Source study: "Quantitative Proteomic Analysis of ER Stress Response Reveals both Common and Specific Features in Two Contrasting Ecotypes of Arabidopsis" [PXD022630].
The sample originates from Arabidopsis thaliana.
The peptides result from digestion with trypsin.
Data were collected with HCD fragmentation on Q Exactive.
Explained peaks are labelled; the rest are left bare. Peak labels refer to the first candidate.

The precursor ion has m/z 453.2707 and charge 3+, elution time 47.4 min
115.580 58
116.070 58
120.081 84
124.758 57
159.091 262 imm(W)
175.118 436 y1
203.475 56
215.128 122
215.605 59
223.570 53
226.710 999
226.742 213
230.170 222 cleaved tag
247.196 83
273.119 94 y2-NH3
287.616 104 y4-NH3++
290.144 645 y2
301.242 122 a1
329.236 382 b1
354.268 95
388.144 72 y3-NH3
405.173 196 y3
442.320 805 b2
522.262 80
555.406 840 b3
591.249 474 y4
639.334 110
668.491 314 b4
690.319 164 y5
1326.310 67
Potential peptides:
#1 [+229.1629]-VLLLVWDDR: 80%
#2 [+229.1629]-VILLVWDDR: 20%
Precursor neutral mass: 1356.790 Da